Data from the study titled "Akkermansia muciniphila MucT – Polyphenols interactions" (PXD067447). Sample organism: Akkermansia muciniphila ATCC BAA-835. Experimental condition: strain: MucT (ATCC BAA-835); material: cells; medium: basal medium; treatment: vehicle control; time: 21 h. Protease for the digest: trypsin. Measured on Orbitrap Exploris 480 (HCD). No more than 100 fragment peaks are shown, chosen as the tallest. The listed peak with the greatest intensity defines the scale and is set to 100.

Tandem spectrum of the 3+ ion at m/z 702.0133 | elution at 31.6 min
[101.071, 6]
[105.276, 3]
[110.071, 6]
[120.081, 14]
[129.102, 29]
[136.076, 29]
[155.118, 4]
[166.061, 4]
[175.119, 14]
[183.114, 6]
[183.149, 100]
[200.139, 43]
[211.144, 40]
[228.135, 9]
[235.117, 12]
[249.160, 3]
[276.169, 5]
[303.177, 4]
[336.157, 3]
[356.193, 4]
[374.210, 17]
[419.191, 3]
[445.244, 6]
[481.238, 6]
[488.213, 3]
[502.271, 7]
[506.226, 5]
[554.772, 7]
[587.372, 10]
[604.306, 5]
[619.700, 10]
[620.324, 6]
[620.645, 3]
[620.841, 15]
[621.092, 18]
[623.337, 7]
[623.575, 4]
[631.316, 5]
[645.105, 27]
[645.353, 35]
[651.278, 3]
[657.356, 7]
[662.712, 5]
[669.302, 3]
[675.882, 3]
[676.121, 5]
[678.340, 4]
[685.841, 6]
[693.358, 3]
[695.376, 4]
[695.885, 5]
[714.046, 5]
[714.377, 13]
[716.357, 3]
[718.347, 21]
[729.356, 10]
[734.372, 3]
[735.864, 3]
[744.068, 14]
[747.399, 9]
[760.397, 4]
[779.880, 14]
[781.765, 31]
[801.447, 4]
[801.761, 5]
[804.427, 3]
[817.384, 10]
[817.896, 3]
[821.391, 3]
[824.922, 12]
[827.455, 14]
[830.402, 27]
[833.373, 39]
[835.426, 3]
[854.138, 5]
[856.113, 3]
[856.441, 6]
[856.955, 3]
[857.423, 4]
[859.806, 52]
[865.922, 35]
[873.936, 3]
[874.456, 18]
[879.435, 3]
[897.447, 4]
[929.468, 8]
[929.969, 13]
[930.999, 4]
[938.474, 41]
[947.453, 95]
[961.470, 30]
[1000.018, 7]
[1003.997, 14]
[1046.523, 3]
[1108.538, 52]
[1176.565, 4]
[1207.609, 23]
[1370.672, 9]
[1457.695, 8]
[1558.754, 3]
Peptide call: PIYATTSYVFKDSEQAAGR (prob. 99%)
Modifications: none
Elemental formula: C94H142N24O31
Monoisotopic mass: 2103.0273 Da
Bonds covered: 17 of 18
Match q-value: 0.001
Source protein: O-acetylhomoserine/O-acetylserine sulfhydrylase (Amuc_2013, B2UP52)
Residues: 29-47
Taxon: Akkermansia muciniphila
Neutral mass: 2103.018 Da
Interpreted peaks:
* 101.071 = Q immonium
* 120.081 = F immonium
* 136.076 = Y immonium
* 175.119 = y1+
* 183.149 = a2+
* 211.144 = b2+
* 276.169 = int. FK
* 303.177 = y3+
* 336.157 = int. YAT
* 356.193 = b3-H2O+
* 374.210 = b3+
* 445.244 = b4+
* 481.238 = y9++
* 502.271 = y5+
* 554.772 = y10++
* 604.306 = y11++
* 631.316 = y6+
* 685.841 = y12++
* 716.357 = b7-H2O+
* 718.347 = y7+
* 729.356 = y13++
* 734.372 = b7+
* 779.880 = y14++
* 821.391 = y15-H2O++
* 830.402 = y15++
* 833.373 = y8+
* 865.922 = b15++
* 947.453 = y17++
* 961.470 = y9+
* 1003.997 = y18++
* 1108.538 = y10+
* 1207.609 = y11+
* 1370.672 = y12+
* 1457.695 = y13+
* 1558.754 = y14+